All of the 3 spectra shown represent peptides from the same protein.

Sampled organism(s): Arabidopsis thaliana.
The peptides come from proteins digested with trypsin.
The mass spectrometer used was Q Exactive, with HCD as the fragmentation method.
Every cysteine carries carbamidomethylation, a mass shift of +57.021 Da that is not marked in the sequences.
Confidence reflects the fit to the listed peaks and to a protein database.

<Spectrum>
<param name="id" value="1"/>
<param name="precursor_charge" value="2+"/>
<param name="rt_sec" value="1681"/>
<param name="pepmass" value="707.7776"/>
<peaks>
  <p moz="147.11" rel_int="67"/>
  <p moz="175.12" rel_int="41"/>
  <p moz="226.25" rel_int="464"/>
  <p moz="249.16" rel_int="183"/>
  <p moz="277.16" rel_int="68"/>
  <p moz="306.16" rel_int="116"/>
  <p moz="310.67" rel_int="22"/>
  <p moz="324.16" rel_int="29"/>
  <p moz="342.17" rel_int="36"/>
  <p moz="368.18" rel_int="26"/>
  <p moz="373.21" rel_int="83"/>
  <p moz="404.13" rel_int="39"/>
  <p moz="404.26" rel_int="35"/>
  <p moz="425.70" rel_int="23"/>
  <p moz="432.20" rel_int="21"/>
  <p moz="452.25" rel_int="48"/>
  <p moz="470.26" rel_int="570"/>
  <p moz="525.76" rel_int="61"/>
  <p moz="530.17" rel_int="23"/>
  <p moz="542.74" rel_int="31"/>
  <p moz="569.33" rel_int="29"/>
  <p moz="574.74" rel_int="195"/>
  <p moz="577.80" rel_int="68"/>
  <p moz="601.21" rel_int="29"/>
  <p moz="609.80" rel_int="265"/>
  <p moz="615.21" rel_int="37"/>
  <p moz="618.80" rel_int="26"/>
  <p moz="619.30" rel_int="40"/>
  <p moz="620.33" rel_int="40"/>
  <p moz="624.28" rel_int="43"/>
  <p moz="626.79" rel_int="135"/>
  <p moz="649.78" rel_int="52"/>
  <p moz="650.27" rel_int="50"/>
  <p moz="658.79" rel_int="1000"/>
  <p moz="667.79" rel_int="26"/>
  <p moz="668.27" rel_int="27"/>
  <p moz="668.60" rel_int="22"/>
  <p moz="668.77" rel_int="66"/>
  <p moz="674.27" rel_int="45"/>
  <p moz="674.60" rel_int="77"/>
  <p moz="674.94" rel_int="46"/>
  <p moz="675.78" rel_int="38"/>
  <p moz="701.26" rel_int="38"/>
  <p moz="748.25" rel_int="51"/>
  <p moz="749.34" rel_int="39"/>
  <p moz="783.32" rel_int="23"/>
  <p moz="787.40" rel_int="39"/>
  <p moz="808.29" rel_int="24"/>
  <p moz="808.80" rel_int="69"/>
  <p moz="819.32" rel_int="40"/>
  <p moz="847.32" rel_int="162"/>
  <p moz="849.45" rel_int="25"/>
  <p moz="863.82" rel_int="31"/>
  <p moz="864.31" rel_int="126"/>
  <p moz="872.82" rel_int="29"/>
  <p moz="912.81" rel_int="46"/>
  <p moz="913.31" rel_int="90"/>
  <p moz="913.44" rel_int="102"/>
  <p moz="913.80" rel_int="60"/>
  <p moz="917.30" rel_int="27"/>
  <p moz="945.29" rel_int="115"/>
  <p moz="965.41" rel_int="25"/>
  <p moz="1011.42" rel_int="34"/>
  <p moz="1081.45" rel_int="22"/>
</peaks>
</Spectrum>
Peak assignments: 147.11 (y1) | 306.16 (b3-H3PO4) | 324.16 (internal PPE) | 373.21 (y3) | 404.13 (b3) | 452.25 (y4-H2O) | 470.26 (y4) | 525.76 (y10-H3PO4++) | 530.17 (b5-H3PO4) | 542.74 (y10-CH4SO++) | 569.33 (y5) | 574.74 (y10++) | 601.21 (b6-H3PO4) | 624.28 (y11++) | 658.79 (p-H3PO4++) | 675.78 (p-CH4SO++) | 748.25 (b7-H3PO4) | 787.40 (y7) | 847.32 (b8-H3PO4) | 913.44 (y9-H3PO4) | 917.30 (a8) | 945.29 (b8) | 1011.42 (y9)
Candidates, best first:
1. S[Phospho]VHGS[Phospho]AM[Oxidation]VPPEK (very strong, 99%)

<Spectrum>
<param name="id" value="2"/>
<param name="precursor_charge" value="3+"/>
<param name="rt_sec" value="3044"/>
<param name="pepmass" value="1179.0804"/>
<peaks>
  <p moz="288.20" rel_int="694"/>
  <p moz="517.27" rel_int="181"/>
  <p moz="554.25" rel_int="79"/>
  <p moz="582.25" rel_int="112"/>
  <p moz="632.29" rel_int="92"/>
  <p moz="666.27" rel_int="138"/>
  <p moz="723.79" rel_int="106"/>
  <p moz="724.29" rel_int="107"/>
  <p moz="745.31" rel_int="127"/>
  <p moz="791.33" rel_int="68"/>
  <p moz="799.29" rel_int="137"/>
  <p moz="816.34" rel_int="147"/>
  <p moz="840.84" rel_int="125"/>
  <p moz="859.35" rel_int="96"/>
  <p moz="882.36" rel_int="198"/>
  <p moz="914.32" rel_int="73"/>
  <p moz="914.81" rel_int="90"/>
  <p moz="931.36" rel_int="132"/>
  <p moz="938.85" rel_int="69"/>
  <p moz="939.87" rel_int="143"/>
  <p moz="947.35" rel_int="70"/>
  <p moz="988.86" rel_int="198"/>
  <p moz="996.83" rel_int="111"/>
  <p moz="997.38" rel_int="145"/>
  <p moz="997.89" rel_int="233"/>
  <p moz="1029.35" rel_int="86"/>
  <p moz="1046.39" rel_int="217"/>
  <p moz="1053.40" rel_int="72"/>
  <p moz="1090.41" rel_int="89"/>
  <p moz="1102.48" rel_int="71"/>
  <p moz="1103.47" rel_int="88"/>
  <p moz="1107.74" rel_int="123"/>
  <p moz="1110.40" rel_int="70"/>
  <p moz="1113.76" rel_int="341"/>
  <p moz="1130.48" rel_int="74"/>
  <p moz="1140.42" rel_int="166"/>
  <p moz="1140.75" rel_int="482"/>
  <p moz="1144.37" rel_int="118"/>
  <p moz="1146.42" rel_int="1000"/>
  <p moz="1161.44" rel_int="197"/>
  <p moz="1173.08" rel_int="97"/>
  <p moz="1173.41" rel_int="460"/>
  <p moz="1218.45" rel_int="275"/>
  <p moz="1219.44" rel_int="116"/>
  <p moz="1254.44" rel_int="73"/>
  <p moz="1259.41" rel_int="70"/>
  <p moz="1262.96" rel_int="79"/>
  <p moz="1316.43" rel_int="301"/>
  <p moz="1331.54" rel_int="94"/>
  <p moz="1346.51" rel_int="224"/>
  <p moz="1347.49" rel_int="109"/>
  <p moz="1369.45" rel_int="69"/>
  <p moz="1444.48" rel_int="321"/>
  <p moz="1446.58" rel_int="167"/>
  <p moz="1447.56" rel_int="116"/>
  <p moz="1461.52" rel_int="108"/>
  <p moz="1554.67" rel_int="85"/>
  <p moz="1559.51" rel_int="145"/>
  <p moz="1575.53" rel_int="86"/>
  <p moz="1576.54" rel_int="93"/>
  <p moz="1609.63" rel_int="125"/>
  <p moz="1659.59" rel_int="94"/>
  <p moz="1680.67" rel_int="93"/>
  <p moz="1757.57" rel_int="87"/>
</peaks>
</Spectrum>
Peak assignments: 288.20 (y2) | 517.27 (y4) | 554.25 (a5) | 582.25 (b5) | 632.29 (y5) | 666.27 (b11++) | 723.79 (b12++) | 724.29 (b12++ isotope) | 745.31 (b6) | 799.29 (y6) | 816.34 (y7-H3PO4) | 840.84 (b14++) | 859.35 (b7) | 882.36 (b15-H3PO4++) | 914.32 (y7) | 914.81 (y17-H3PO4++) | 931.36 (b15++) | 939.87 (b16-H3PO4++) | 988.86 (b16++) | 997.38 (b17-H3PO4++) | 1029.35 (y8) | 1046.39 (b17++) | 1102.48 (b9) | 1103.47 (b9 isotope) | 1110.40 (b19++) | 1144.37 (y9) | 1146.42 (p-H3PO4+++) | 1161.44 (y10-H3PO4) | 1173.08 (p-H2O+++) | 1173.41 (p-NH3+++) | 1218.45 (y11-H3PO4) | 1259.41 (y10) | 1316.43 (y11) | 1331.54 (b11) | 1346.51 (y13-H3PO4) | 1369.45 (y12-H2O) | 1444.48 (y13) | 1446.58 (b12) | 1461.52 (y14-H3PO4) | 1559.51 (y14) | 1575.53 (b28-H3PO4++) | 1576.54 (y15-H3PO4) | 1609.63 (b13) | 1680.67 (b14) | 1757.57 (y16-H3PO4)
Candidates, best first:
1. DIESHYNKDNDDYAT[Phospho]DDGAGDDDDS[Phospho]DNDLR (very strong, 99%)

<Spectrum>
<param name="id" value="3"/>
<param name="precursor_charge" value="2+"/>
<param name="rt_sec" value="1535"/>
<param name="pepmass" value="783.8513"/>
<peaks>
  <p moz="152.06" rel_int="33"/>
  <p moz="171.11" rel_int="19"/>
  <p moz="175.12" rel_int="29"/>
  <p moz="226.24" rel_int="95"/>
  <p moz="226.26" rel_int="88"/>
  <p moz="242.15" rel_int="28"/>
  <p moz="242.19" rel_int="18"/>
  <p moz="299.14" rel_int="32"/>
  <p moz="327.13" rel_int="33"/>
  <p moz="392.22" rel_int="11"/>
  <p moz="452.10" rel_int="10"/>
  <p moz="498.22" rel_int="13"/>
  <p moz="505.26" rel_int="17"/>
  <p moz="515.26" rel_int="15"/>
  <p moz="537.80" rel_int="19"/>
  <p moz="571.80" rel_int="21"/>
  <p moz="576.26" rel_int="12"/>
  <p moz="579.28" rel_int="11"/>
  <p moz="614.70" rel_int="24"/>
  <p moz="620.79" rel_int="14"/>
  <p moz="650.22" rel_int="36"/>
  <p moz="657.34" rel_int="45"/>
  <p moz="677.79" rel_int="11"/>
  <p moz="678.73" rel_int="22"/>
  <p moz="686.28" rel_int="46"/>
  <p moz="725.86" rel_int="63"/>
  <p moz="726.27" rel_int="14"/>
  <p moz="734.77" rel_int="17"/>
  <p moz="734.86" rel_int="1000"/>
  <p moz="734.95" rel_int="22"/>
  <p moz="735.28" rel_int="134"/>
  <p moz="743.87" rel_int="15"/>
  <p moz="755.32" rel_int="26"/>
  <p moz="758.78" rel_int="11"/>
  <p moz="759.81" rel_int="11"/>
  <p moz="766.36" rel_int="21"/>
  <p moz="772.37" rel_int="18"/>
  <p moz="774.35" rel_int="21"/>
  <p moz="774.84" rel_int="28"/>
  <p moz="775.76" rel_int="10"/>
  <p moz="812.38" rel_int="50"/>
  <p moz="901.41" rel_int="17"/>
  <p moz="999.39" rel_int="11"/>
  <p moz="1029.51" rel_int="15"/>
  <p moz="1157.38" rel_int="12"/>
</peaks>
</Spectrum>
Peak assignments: 175.12 (y1) | 242.19 (internal LK) | 299.14 (a2) | 327.13 (b2) | 498.22 (y3) | 515.26 (y9-H3PO4++) | 571.80 (y10-H3PO4++) | 620.79 (y10++) | 657.34 (y6-H3PO4) | 734.86 (p-H3PO4++) | 755.32 (y6) | 772.37 (y7-H3PO4) | 774.84 (p-H2O++) | 812.38 (b6) | 901.41 (y8-H3PO4) | 999.39 (y8) | 1029.51 (y9-H3PO4)
Candidates, best first:
1. YYLKEDGAES[Phospho]RR (very strong, 99%)

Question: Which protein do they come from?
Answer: Monosaccharide-sensing protein 1 (MSSP1, Q96290).

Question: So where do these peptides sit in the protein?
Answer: DIESHYNKDNDDYATDDGAGDDDDSDNDLR (346-375), YYLKEDGAESRR (437-448), SVHGSAMVPPEK (480-491).

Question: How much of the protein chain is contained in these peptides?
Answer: Covered: 54 of 734 residues = 7%.